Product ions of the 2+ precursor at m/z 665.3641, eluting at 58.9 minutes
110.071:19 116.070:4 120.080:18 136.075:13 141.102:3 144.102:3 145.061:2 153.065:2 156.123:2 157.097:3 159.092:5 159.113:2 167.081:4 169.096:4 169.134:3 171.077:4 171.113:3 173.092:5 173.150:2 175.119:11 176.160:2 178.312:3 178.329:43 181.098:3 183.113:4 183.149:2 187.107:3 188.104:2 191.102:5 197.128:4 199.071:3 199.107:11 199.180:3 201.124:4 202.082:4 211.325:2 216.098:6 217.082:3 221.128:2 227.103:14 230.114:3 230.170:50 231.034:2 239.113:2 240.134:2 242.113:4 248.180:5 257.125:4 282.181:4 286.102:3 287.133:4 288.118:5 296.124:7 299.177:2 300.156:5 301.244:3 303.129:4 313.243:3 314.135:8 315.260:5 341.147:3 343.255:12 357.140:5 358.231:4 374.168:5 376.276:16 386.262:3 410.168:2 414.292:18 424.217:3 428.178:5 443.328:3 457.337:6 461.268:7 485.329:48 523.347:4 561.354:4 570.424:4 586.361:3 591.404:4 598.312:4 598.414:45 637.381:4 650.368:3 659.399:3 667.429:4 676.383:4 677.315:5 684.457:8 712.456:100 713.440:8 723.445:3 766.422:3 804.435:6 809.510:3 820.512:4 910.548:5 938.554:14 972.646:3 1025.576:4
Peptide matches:
* (+229.16)-LAALNPESNTA: 99%
Mass error: -0.2 ppm | Intensity explained: 48% | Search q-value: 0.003 | Species: Homo sapiens
Peak annotations: [(191.102, "y2"), (343.255, "b1"), (414.292, "b2"), (485.329, "b3"), (598.414, "b4"), (712.456, "b5"), (809.510, "b6"), (938.554, "b7"), (1025.576, "b8"), (173.092, "y2-H2O"), (287.133, "y3-H2O"), (288.118, "y3-NH3"), (374.168, "y4-H2O"), (315.260, "a1"), (457.337, "a3"), (684.457, "a5"), (296.124, "PES-H2O internal"), (303.129, "SNT internal"), (314.135, "PES internal"), (341.147, "NPE internal"), (428.178, "NPES internal"), (230.170, "intact tag")]

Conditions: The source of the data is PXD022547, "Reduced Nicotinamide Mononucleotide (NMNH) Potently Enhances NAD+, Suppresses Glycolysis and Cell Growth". Organism(s): Homo sapiens. The peptides come from proteins digested with trypsin. Run on Orbitrap Fusion Lumos, fragmented with HCD.